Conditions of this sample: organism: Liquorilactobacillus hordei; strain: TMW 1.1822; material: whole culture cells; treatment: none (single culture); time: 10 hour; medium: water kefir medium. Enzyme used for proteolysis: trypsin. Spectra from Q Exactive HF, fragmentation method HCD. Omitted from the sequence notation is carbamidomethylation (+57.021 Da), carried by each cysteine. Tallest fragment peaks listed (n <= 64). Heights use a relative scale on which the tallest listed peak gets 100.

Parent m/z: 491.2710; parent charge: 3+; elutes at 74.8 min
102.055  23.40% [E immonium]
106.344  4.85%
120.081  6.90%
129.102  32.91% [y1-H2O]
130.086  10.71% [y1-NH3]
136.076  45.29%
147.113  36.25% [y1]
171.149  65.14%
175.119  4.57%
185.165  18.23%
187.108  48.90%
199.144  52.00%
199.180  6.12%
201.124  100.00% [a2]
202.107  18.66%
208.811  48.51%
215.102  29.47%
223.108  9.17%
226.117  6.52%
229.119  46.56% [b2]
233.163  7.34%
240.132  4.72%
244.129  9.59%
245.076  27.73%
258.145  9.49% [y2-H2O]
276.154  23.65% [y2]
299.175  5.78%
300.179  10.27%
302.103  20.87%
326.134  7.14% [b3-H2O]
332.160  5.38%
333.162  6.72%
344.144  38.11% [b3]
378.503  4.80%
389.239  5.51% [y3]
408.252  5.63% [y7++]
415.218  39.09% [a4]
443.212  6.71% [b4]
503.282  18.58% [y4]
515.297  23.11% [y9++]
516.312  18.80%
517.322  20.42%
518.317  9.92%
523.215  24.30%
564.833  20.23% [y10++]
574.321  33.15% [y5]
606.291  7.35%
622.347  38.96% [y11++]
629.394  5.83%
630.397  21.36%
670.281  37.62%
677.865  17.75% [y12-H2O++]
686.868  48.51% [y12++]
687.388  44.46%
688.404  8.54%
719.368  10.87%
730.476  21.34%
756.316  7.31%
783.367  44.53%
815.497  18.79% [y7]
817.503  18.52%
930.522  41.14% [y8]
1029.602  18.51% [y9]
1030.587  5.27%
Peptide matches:
1. VEDVVDKLANIEK (99%)
Modified residues: none
Elemental formula: C64H110N16O23
Precursor error: -1.2 ppm
Cleavages seen: 11 of 12
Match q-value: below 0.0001
Protein match: Fructosamine deglycase (BSQ50_11620, A0A3Q8D1D1)
Species: Liquorilactobacillus nagelii
Measured neutral mass: 1470.791 Da
Residues whose order the peaks leave open: K7-L8